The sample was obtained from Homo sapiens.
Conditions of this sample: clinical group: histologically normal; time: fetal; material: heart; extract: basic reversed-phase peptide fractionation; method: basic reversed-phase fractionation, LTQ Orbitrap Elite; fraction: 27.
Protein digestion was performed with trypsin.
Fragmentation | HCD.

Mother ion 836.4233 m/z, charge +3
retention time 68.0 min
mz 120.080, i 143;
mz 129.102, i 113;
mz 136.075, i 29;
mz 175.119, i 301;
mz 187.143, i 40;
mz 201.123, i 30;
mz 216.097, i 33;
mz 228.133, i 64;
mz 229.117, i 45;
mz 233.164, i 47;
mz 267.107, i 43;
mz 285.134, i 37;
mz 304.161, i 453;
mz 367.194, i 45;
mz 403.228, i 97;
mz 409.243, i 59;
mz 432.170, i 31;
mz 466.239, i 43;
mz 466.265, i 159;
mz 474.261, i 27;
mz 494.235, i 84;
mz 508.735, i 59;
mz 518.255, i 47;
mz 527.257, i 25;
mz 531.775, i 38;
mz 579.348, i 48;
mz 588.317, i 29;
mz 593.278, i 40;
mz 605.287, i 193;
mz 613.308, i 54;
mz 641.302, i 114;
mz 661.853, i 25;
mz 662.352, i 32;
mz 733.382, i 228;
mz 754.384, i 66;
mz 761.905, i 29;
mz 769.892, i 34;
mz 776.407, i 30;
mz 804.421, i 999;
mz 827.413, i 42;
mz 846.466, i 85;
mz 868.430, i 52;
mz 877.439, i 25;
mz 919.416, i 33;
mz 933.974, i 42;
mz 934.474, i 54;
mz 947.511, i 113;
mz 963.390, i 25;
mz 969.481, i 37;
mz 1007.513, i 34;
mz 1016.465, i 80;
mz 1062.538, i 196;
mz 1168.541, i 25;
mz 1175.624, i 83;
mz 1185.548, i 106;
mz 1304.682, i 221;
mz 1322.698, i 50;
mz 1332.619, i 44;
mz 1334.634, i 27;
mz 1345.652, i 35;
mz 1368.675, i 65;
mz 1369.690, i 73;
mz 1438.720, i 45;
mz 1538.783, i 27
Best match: LNEHFLNTTDFLDTIKSN(+0.98)LDR - 99%
Calculated monoisotopic mass: 2506.2340 Da; Precursor error: +5.6 ppm; Intensity explained: 55%; Backbone bonds with an ion: 16 of 20; Protein's organism: Homo sapiens
Identified fragments: 175.12 is y1 +R, 403.23 is y3 +LD, 518.26 is y4 +N(+0.98), 605.29 is y5 +S, 733.38 is y6 +K, 367.19 is y6(2+), 846.47 is y7 +I, 947.51 is y8 +T, 474.26 is y8(2+), 1062.54 is y9 +D, 531.78 is y9(2+), 1175.62 is y10 +L, 588.32 is y10(2+), 1322.70 is y11 +F, 661.85 is y11(2+), 769.89 is y13(2+) +TD, 877.44 is y15(2+) +NT, 933.97 is y16(2+) +L, 1007.51 is y17(2+) +F, 228.13 is b2 +LN, 494.24 is b4 +EH, 641.30 is b5 +F, 754.38 is b6 +L, 868.43 is b7 +N, 969.48 is b8 +T, 1185.55 is b10 +TD, 593.28 is b10(2+), 1332.62 is b11 +F, 1304.68 is y11-18, 527.26 is b9-17(2+), 466.24 is a4, 613.31 is a5, 201.12 is LD-28 internal, 216.10 is NT internal, 229.12 is LD internal, 267.11 is EH internal, 285.13 is HF internal, 432.17 is NTTD internal, 120.08 is imm. F, 662.35 is y11(2+) 13C, 934.47 is y16(2+) 13C